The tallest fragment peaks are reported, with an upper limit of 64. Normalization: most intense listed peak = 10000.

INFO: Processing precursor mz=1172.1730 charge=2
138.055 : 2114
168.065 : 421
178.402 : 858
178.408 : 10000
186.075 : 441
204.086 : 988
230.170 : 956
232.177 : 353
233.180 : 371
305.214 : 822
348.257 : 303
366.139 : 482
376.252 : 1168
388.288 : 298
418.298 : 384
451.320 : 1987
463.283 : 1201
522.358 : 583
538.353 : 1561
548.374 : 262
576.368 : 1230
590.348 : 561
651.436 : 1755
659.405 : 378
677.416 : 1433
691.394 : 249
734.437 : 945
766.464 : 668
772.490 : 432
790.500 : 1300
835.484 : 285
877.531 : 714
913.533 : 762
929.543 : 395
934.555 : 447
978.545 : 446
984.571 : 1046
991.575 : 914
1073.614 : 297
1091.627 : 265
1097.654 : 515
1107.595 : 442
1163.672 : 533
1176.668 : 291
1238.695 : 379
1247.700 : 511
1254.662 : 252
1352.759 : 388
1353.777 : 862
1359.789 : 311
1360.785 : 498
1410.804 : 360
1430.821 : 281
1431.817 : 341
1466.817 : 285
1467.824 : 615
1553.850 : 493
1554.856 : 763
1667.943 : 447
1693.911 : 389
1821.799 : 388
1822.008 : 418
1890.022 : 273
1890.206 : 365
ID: (tmtpro)-ASLTLSGGPSALAFDLSK(tmtpro)
Confidence: firm, 99%
Modifications: a TMTpro tag on the N-terminus and a TMTpro tag on K18 | Error: -1.2 ppm | Bonds covered: 15 of 17 | Protein: Protein PAXX (PAXX, Q9BUH6) | Position in protein: 94-111 | Neutral mass: 2342.331 Da | Order not shown by the fragments: P9-A11
Peak annotations: whole tag 305.214, a1 348.257, b1 376.252, y1 451.320, b2 463.283, y2 538.353, a3 548.374, b3 576.368, y3 651.436, b4-H2O 659.405, b4 677.416, y4 766.464, b5-H2O 772.490, b5 790.500, b6 877.531, y5 913.533, b7 934.555, y6 984.571, b8 991.575, y7 1097.654, prec-NH3++ 1163.672, y9-NH3 1238.695, b12 1359.789, b12 iso1 1360.785, b13 1430.821, b13 iso1 1431.817, y12 1466.817, y13 1553.850, y13 iso1 1554.856

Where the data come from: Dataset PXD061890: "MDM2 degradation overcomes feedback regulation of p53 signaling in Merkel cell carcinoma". In terms of species, the sample is from Homo sapiens. Proteolysis: trypsin. Run on Orbitrap Fusion Lumos, fragmented with HCD.